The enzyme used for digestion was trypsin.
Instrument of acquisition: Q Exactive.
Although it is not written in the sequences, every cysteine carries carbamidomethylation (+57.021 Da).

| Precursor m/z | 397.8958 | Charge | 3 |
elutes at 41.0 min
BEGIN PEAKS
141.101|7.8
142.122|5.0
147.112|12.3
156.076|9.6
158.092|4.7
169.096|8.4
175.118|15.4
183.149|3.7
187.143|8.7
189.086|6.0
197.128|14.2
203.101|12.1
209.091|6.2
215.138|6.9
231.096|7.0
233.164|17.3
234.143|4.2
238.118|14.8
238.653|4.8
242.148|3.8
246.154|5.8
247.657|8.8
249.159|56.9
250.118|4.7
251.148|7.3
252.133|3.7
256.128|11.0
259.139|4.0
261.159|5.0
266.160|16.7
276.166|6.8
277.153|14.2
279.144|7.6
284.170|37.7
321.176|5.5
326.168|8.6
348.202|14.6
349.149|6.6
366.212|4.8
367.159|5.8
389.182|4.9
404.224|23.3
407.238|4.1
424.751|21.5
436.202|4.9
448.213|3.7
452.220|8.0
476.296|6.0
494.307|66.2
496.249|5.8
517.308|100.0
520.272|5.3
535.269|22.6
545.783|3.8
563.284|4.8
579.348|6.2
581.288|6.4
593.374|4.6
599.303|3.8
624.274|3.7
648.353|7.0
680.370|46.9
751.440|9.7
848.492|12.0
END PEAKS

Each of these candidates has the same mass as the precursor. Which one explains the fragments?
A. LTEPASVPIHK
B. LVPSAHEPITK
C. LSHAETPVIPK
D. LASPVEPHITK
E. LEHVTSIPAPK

A - LTEPASVPIHK. b and y ions matched to peaks: 10 for A, 1 for B, 1 for C, 1 for D and 1 for E.

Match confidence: almost certain, 99%
Fragment ions: y4 at 494.307; y2 at 284.170; y8^2 at 424.751; y2-18 at 266.160; int. PAS-18 at 238.118; int. PIH at 348.202; b2-18 at 197.128; y1 at 147.112; y8 at 848.492; int. PAS at 256.128; y7 at 751.440; y4^2 at 247.657; a2 at 187.143; b3-18 at 326.168; b2 at 215.138; b6-18 at 581.288; y4-18 at 476.296; y5 at 593.374; b6 at 599.303